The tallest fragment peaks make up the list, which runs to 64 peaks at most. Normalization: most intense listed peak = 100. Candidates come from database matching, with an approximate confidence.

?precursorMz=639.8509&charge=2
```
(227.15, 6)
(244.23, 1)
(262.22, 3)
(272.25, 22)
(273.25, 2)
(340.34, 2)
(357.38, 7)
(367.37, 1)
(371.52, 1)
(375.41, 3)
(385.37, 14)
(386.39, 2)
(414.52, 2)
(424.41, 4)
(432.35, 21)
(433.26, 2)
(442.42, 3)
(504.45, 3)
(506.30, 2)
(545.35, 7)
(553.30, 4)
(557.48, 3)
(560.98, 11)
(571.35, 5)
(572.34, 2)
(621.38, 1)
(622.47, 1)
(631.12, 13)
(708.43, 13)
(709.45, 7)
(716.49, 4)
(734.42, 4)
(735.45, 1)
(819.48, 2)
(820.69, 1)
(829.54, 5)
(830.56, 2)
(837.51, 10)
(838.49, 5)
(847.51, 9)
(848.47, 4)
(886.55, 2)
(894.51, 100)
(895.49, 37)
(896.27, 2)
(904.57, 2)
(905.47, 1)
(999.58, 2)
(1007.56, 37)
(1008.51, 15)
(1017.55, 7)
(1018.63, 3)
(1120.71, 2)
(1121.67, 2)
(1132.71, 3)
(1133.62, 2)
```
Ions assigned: 262.22 [y2 +DK], 375.41 [y3 +L], 432.35 [y4 +G], 545.35 [y5 +L], 708.43 [y6 +Y], 837.51 [y7 +E], 894.51 [y8 +G], 1007.56 [y9 +L], 504.45 [y9^2], 1120.71 [y10 +L], 560.98 [y10^2], 272.25 [b3 +TGL], 385.37 [b4 +L], 442.42 [b5 +G], 571.35 [b6 +E], 734.42 [b7 +Y], 847.51 [b8 +L], 904.57 [b9 +G], 1017.55 [b10 +L], 1132.71 [b11 +D], 424.41 [b5-18], 553.30 [b6-18], 716.49 [b7-18], 829.54 [b8-18], 886.55 [b9-18], 999.58 [b10-18], 631.12 [prec-18^2], 386.39 [b4 M+1], 433.26 [y4 M+1], 572.34 [b6 M+1], 709.45 [y6 M+1], 735.45 [b7 M+1], 830.56 [b8-18 M+1], 838.49 [y7 M+1], 848.47 [b8 M+1], 895.49 [y8 M+1], 905.47 [b9 M+1], 1008.51 [y9 M+1], 1018.63 [b10 M+1], 1133.62 [b11 M+1]
Call: TGLLGEYLGLDK, very high
PTMs: none | Theoretical neutral mass: 1277.6867 Da | Cleavages seen: 10 of 11

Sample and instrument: The study covers Bathymodiolus thermophilus and Bathymodiolus azoricus. Sample conditions: material: gill tissue. Protein digestion was performed with trypsin. MS2 resolution: low (0.5 m/z tolerance).